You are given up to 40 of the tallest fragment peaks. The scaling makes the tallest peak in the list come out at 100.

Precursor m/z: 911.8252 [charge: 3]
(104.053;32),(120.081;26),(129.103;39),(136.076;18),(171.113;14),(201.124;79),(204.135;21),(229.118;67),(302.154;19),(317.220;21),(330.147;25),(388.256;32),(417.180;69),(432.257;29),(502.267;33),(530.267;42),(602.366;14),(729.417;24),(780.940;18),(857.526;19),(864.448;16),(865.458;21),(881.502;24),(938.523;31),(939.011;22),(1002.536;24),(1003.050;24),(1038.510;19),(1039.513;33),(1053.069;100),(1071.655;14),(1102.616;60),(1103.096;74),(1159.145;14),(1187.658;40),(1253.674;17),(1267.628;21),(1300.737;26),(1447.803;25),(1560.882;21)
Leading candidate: DLMGLVTQDSILFNDTIKNNIALGK (99%)
Modifications: none
Chemical formula: C120H201N31O39S
Calculated mass: 2732.4419 Da
Precursor mass error: +4.4 ppm
Matched intensity: 69%
Bond coverage: 16 of 24
From protein: Xenobiotic-transporting ATPase (Celly_2560, F0RIN3)
Residues: 444-468
Taxon: Cellulophaga lytica
Assigned peaks: 1053.069 is y19++, 201.124 is a2, 417.180 is b4, 229.118 is b2, 1102.616 is y20++, 530.267 is b5, 1187.658 is y22++, 129.103 is y1-H2O, 388.256 is y4, 104.053 is Imm-M, 938.523 is y17++, 120.081 is Imm-F, 1300.737 is y12, 1447.803 is y13, 729.417 is y7, 1002.536 is y18++, 1560.882 is y14, 204.135 is y2, 317.220 is y3, 857.526 is y8, 302.154 is int(LMG), 780.940 is y14++, 1071.655 is y10, 171.113 is int(GL), 1159.145 is y21++

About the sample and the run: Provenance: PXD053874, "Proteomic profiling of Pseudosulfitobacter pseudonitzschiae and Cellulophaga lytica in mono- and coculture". The study covers Cellulophaga lytica and Pseudosulfitobacter pseudonitzschiae. Sample details: material: cells from agar colonies; medium: RMAR agar (1.2% agar). The peptides come from proteins digested with trypsin. The fragmentation method was HCD, and the measurements were made on Orbitrap Exploris 480.